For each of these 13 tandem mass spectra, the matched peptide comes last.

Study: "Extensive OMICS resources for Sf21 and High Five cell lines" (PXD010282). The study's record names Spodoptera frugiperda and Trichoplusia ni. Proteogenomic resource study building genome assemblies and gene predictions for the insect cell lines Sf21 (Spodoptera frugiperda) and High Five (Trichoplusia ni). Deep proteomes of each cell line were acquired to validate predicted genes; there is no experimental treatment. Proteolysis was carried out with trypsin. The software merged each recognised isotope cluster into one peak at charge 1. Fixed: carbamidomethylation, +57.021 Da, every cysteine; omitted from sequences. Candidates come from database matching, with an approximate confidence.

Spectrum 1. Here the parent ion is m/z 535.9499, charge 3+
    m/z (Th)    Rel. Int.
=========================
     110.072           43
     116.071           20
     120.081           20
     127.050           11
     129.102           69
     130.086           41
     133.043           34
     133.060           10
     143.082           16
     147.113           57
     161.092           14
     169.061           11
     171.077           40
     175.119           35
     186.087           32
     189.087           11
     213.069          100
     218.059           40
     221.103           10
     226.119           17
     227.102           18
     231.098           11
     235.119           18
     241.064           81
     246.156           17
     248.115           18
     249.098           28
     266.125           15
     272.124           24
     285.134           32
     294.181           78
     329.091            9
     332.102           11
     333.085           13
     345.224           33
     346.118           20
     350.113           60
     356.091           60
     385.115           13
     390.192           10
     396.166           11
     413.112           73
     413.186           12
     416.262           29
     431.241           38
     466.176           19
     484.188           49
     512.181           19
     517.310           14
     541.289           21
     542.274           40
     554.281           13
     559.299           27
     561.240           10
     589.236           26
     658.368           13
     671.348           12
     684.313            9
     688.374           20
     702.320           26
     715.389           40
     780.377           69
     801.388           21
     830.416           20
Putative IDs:
1. EENPHLVVGNTAVAR (0.90)
Formula: C68H112N22O23
Peak identities:
- Imm-H, 110.072
- y1, 175.119
- y3, 345.224
- y4, 416.262
- b6-H2O, 702.320
- b5-H2O, 589.236
- b7-H2O, 801.388
- y7, 688.374
- y2, 246.156
- y5, 517.310
- y7-NH3, 671.348
- a2, 231.098

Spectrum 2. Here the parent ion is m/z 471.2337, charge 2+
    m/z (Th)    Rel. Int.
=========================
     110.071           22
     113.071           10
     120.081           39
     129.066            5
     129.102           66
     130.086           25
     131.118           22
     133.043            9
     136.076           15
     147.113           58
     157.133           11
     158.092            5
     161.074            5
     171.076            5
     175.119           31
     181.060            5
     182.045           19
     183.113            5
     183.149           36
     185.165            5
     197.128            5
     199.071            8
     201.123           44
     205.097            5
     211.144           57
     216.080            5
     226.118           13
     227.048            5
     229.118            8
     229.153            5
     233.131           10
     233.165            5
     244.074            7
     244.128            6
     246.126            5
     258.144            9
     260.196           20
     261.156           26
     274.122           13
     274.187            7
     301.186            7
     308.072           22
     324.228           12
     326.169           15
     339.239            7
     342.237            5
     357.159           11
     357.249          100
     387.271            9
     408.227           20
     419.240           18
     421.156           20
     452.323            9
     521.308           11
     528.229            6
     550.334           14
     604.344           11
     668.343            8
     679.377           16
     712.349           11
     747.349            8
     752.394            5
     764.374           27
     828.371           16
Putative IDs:
1. ICM[+15.9949]IFNK (0.99)
Formula: C41H68N10O11S2
Peak identities:
- y1-H2O, 129.102
- y1, 147.113
- Imm-F, 120.081
- y6-CH4SO, 764.374
- y2, 261.156
- y1-NH3, 130.086
- y3, 408.227
- b3, 421.156
- y6, 828.371
- b2, 274.122
- y5-CH4SO, 604.344
- y4, 521.308
- b3-CH4SO, 357.159
- Imm-C(cam), 133.043
- y5, 668.343
- y2-NH3, 244.128
- a2, 246.126

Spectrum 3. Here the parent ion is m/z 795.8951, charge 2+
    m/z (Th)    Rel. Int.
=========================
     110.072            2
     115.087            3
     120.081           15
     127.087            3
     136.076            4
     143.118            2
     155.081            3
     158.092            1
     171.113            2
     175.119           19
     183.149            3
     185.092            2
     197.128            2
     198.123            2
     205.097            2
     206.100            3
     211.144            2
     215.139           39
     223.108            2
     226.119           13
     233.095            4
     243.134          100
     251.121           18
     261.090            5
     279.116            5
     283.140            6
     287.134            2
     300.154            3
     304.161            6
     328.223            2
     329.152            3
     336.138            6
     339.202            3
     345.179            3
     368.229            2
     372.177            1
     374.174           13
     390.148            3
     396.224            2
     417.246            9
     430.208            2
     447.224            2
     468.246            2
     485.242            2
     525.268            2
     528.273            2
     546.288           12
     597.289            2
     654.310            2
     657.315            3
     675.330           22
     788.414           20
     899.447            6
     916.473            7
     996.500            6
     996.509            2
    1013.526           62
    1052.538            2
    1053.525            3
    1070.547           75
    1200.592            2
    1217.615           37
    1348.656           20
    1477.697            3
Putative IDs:
1. IEMFGPQIEEIER (0.99)
Formula: C70H111N17O23S; From protein: Structural maintenance of chromosomes protein (LOC118268960, A0A2H1WK95)
Peak identities:
- b2, 243.134
- y9, 1070.547
- y8, 1013.526
- a2, 215.139
- y10, 1217.615
- y6, 788.414
- y11, 1348.656
- y1, 175.119
- int MF-CO, 251.121
- Imm-F, 120.081
- b3, 374.174
- int PQ, 226.119
- y4, 546.288
- y3, 417.246
- y2, 304.161
- int GPQ, 283.140
- y8-NH3, 996.500
- int MFG, 336.138
- int EM, 261.090
- int MF, 279.116
- int EM-CO, 233.095
- int GP-CO, 127.087
- int GP, 155.081
- y9-NH3, 1053.525
- y12, 1477.697
- int PQI, 339.202
- int FGPQ, 430.208
- y10-NH3, 1200.592
- int GPQI, 396.224
- int FG, 205.097
- y2-NH3, 287.134
- int PQIEE, 597.289
- int PQIE, 468.246
- y9-H2O, 1052.538
- y4-H2O, 528.273
- int PQ-CO, 198.123
- int IEE, 372.177
- y1-NH3, 158.092

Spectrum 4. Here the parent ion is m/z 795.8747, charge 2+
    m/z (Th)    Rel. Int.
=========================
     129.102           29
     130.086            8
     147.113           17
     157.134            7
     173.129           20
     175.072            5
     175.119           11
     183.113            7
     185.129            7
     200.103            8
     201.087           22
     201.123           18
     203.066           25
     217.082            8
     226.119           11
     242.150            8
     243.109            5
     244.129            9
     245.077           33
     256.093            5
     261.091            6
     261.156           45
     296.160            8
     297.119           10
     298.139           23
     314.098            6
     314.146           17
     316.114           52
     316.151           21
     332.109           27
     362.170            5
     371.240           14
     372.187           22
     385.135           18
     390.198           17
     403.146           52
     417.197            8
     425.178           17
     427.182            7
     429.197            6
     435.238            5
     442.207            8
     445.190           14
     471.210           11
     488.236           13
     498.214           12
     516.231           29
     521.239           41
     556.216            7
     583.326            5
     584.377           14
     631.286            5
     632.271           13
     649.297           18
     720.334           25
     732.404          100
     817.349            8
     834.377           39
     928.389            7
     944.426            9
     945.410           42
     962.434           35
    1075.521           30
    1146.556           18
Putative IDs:
1. LSDEAIQNAQMENK (0.99)
Formula: C64H107N19O26S; From protein: Nucleolar complex protein 2 homolog (LOC118272990, A0A9R0D9R8)
Peak identities:
- int SDEA, 403.146
- int DEA, 316.114
- y2, 261.156
- y8-NH3, 945.410
- y4, 521.239
- y7, 834.377
- y8, 962.434
- int DE, 245.077
- y9, 1075.521
- b5, 516.231
- y1-H2O, 129.102
- int SDE, 332.109
- y6, 720.334
- int SD, 203.066
- b3-H2O, 298.139
- int EA, 201.087
- y3-H2O, 372.187
- b3, 316.151
- a2, 173.129
- b2, 201.123
- y5, 649.297
- y10, 1146.556
- int QNA, 314.146
- y3, 390.198
- y1, 147.113
- b4, 445.190
- y5-NH3, 632.271
- a5, 488.236
- b5-H2O, 498.214
- y2-NH3, 244.129
- y8-H2O, 944.426
- y7-NH3, 817.349
- y1-NH3, 130.086
- int QNAQ, 442.207
- a4, 417.197
- int DE-CO, 217.082
- int AQ, 200.103
- int IQ, 242.150
- int AI-CO, 157.134
- b2-H2O, 183.113
- int AI, 185.129
- b4-H2O, 427.182
- int ME, 261.091
- int SDE-H2O, 314.098
- int DEAI, 429.197
- y5-H2O, 631.286
- int QN, 243.109
- int SD-CO, 175.072

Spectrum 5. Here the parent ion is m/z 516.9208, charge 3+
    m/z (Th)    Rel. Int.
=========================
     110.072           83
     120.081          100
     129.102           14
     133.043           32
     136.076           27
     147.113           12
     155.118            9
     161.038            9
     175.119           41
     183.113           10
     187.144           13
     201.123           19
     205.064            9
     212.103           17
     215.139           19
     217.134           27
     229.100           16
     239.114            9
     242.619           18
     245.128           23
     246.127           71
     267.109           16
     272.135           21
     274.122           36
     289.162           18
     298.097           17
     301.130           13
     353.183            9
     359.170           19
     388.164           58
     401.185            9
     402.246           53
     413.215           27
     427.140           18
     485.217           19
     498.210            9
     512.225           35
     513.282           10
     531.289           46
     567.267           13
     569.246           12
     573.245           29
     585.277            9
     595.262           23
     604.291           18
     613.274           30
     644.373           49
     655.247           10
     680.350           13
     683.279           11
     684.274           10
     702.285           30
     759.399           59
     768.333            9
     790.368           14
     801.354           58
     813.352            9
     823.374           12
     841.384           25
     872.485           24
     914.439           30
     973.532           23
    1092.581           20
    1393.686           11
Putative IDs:
1. M[+15.9949]GAYHTLDLELNR (0.99)
Formula: C66H105N19O22S
Peak identities:
- Imm-H, 110.072
- y6, 759.399
- y3, 402.246
- y5, 644.373
- y4, 531.289
- y1, 175.119
- b5-CH4SO, 512.225
- b6-CH4SO, 613.274
- Imm-Y, 136.076
- b8-CH4SO, 841.384
- y7, 872.485
- y8, 973.532
- y2-NH3, 272.135
- y9-H2O, 1092.581
- y2, 289.162
- b3-CH4SO, 212.103
- y4-H2O, 513.282
- b2, 205.064

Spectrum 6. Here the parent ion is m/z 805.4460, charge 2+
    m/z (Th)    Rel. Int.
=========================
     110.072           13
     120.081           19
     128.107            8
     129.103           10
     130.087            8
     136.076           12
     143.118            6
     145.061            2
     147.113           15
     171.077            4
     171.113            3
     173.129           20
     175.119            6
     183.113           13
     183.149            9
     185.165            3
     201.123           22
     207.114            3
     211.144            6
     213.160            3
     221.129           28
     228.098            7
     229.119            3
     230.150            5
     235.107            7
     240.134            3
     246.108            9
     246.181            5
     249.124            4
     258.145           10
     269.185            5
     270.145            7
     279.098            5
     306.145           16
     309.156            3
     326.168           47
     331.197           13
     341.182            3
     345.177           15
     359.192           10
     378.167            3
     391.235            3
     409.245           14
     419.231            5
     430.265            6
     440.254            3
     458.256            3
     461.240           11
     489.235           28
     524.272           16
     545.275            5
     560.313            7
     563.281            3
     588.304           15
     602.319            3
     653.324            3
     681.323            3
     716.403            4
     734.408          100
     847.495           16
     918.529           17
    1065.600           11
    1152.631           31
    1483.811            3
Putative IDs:
1. VTSGISFAIPIDYVK (0.99)
Formula: C76H120N16O22
Peak identities:
- y6, 734.408
- y10, 1152.631
- int PIDY, 489.235
- b2, 201.123
- a2, 173.129
- Imm-F, 120.081
- y8, 918.529
- y7, 847.495
- y4, 524.272
- int SFA, 306.145
- b4, 345.177
- int PIDYV, 588.304
- y1, 147.113
- y3, 409.245
- b2-H2O, 183.113
- Imm-Y, 136.076
- y9, 1065.600
- int TSGI, 359.192
- int SGI, 258.145
- y1-H2O, 129.103
- int IP-CO, 183.149
- int TSG, 246.108
- y1-NH3, 130.087
- int TSG-H2O, 228.098
- b3-H2O, 270.145
- int SF, 235.107
- int IP, 211.144
- int GI-CO, 143.118
- y2, 246.181
- int ISFA, 419.231
- int DY, 279.098
- y6-H2O, 716.403
- b5-H2O, 440.254
- int SGI-H2O, 240.134
- int DYV, 378.167
- int GI, 171.113
- int SF-CO, 207.114
- int ID, 229.119
- y3-H2O, 391.235
- int SG, 145.061

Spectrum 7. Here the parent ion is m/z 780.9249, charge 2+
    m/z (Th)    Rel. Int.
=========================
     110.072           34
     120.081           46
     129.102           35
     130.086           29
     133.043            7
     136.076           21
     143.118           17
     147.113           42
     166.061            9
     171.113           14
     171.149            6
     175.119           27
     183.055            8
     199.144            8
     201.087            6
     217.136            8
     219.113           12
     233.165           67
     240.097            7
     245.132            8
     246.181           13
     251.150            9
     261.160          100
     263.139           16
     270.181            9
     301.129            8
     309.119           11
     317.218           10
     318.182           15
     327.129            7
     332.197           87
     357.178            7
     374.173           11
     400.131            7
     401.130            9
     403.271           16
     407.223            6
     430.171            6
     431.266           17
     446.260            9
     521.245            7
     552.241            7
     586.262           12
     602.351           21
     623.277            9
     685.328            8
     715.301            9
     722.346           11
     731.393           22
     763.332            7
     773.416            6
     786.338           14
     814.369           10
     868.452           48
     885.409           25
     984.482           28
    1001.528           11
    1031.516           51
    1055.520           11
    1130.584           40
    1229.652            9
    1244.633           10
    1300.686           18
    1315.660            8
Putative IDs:
1. LFAVVYHEGVEAVK (0.99)
Formula: C74H113N17O20
Peak identities:
- b2, 261.160
- b3, 332.197
- a2, 233.165
- y9, 1031.516
- y8, 868.452
- Imm-F, 120.081
- y1, 147.113
- y10, 1130.584
- y1-H2O, 129.102
- Imm-H, 110.072
- y1-NH3, 130.086
- y7, 731.393
- y6, 602.351
- Imm-Y, 136.076
- y12, 1300.686
- b4, 431.266
- int AV-CO, 143.118
- int VY, 263.139
- a4, 403.271
- int FAV, 318.182
- int AV, 171.113
- y2, 246.181
- int FA, 219.113
- y3, 317.218
- b11, 1244.633
- y4, 446.260
- y11, 1229.652
- int AVV, 270.181
- int YH, 301.129
- int VV, 199.144
- b12, 1315.660
- int GVEA, 357.178
- int VV-CO, 171.149
- int YHE, 430.171
- int EA, 201.087

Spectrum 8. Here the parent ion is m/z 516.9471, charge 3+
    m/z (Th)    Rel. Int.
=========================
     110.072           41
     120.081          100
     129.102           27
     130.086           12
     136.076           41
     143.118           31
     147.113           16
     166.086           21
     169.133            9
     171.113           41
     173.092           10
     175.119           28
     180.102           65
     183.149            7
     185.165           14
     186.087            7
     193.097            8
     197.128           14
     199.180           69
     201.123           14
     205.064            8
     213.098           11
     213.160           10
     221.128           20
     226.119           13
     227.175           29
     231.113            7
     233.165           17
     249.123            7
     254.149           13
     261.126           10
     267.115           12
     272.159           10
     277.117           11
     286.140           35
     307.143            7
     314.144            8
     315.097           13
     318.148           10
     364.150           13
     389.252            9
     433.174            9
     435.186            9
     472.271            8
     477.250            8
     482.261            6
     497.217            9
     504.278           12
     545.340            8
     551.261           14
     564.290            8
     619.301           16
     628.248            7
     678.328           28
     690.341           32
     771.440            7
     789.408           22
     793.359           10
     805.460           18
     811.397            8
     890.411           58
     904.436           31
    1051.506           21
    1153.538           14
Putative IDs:
1. LLVATFDVADDNKK (0.99)
Formula: C69H113N17O23
Peak identities:
- Imm-F, 120.081
- a2, 199.180
- int DVA, 286.140
- y6, 690.341
- y8, 904.436
- b2, 227.175
- y1-H2O, 129.102
- y7, 789.408
- y9, 1051.506
- y1, 147.113
- y5, 619.301
- int TFD, 364.150
- int VAT-H2O, 254.149
- y4, 504.278
- y1-NH3, 130.086
- int VAT, 272.159
- y3, 389.252
- int ATFD, 435.186

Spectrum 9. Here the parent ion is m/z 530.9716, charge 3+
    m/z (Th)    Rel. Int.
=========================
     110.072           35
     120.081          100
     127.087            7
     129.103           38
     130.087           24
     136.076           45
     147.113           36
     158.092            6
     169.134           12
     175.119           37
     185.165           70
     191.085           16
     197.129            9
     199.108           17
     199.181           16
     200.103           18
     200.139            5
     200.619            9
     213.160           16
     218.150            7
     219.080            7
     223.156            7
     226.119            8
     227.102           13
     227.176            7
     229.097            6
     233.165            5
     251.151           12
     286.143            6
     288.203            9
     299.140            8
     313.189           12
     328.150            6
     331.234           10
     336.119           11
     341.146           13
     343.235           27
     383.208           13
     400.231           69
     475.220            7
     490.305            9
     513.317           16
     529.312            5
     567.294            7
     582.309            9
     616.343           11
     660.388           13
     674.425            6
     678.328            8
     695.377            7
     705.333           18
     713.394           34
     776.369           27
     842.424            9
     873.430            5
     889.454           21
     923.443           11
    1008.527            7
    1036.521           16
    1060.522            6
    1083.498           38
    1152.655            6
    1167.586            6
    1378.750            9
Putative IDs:
1. VIPENINHALFPVK (0.90)
Formula: C75H119N19O19; From protein: Exosome complex component CSL4 (LOC118270363, A0A2H1VMY6)
Peak identities:
- Imm-F, 120.081
- a2, 185.165
- y1-H2O, 129.103
- y1, 147.113
- Imm-H, 110.072
- y3, 343.235
- y1-NH3, 130.087
- int PENINH, 705.333
- b2, 213.160
- int PEN, 341.146
- y12, 1378.750
- y4, 490.305
- y10, 1152.655
- y6, 674.425

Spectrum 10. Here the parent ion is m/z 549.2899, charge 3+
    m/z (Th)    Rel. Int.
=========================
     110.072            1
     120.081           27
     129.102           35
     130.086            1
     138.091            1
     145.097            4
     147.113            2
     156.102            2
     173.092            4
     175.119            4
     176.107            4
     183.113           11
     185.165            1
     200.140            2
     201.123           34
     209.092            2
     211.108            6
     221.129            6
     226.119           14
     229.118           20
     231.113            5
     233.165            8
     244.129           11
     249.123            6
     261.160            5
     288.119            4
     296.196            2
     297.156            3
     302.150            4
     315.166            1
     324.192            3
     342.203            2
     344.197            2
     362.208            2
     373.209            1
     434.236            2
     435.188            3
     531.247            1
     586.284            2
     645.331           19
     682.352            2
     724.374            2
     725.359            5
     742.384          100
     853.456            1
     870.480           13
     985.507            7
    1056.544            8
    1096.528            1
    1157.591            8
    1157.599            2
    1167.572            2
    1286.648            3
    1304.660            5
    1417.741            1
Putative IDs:
1. EVIFTADKPPNSATR (0.99)
Formula: C72H116N20O24
Peak identities:
- y7, 742.384
- a2, 201.123
- Imm-F, 120.081
- b2, 229.118
- y6, 645.331
- y8, 870.480
- int DK, 244.129
- y11, 1157.591
- int IF-CO, 233.165
- y10, 1056.544
- y9, 985.507
- int FT-CO, 221.129
- b2-H2O, 211.108
- int FT, 249.123
- int FT-H2O, 231.113
- y7-NH3, 725.359
- y12, 1304.660
- int IF, 261.160
- int TAD, 288.119
- int TA-CO, 145.097
- int TA, 173.092
- y1, 175.119
- y12-H2O, 1286.648
- b3-H2O, 324.192
- int FTAD, 435.188
- b3, 342.203
- y4, 434.236
- int IFT-H2O, 344.197
- y7-H2O, 724.374
- int IFT, 362.208
- y13, 1417.741
- y8-NH3, 853.456
- int ADK, 315.166
- y5-NH3, 531.247

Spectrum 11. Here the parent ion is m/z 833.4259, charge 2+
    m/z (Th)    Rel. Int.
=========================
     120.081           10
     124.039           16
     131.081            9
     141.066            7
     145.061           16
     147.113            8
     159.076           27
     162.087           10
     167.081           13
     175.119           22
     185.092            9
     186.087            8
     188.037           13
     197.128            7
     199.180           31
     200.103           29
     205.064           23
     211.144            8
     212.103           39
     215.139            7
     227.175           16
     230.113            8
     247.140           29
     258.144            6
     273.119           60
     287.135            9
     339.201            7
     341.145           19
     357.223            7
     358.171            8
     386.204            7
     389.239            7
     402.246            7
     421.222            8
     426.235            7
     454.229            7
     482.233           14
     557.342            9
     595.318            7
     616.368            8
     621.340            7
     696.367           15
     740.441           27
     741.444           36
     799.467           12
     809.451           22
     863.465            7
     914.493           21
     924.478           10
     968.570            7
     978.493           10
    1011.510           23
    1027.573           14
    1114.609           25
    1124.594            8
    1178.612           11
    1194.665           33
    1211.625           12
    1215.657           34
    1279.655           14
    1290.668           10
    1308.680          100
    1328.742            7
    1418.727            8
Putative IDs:
1. ASAQPSLSDITLGYSR (0.99)
Formula: C71H116N20O26
Peak identities:
- y12, 1308.680
- b3-H2O, 212.103
- b2, 159.076
- y9, 1011.510
- y7, 809.451
- y1, 175.119
- b4-NH3, 341.145
- y6, 696.367
- y4, 482.233
- y11, 1211.625
- y8, 924.478
- y12-H2O, 1290.668
- a2, 131.081
- int SAQ, 287.135
- y10, 1124.594
- y13-H2O, 1418.727
- b3, 230.113
- b4, 358.171
- b2-H2O, 141.066
- y8-NH3++, 454.229
- y5, 595.318
- int QPSL, 426.235

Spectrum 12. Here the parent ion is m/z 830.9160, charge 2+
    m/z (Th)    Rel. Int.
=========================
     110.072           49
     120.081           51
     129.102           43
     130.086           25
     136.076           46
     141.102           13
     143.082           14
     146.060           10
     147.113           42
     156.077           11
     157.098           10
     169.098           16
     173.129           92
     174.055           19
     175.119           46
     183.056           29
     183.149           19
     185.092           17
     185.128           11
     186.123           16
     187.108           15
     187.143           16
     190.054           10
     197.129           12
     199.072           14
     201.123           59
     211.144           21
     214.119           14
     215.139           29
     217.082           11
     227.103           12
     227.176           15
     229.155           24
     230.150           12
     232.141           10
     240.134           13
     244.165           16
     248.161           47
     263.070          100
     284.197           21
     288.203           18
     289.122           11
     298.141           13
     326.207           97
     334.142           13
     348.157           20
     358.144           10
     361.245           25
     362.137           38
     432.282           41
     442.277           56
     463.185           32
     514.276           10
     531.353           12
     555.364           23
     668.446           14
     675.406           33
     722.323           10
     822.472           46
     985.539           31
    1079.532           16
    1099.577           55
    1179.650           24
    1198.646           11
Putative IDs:
1. SIM[+15.9949]DVNYFGSVALTK (0.99)
Formula: C74H117N17O24S; From protein: Dehydrogenase/reductase SDR family protein 7-like (LOC118267318, A0A2H1X2R5)
Peak identities:
- a2, 173.129
- b2, 201.123
- y10, 1099.577
- Imm-F, 120.081
- y2, 248.161
- Imm-Y, 136.076
- y8, 822.472
- y1-H2O, 129.102
- y1, 147.113
- y4, 432.282
- int M[+15.9949]DV, 362.137
- y7, 675.406
- b4, 463.185
- y9, 985.539
- y1-NH3, 130.086
- y3, 361.245
- int VAL, 284.197
- b3, 348.157
- y5, 531.353
- y2-H2O, 230.150
- y11, 1198.646

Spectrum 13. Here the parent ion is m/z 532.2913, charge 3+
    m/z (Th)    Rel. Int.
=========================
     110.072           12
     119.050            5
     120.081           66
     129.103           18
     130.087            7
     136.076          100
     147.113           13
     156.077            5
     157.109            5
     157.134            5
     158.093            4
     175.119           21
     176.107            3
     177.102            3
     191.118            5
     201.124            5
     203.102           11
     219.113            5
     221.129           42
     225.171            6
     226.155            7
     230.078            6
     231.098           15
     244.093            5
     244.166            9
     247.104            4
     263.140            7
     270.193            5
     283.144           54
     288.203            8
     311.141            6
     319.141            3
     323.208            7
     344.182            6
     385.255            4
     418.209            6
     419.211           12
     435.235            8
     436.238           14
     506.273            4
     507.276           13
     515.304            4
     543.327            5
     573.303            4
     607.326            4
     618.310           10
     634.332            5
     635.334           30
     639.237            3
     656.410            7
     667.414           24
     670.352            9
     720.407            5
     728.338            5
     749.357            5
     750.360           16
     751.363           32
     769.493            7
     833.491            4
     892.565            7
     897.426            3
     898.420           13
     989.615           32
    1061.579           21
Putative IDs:
1. TFDNQPPKPPLGGVK (0.90)
Formula: C73H115N19O21
Peak identities:
- Imm-F, 120.081
- a2, 221.129
- y10, 989.615
- y7, 667.414
- y1-H2O, 129.103
- y1, 147.113
- y9, 892.565
- int PPK, 323.208
- y1-NH3, 130.087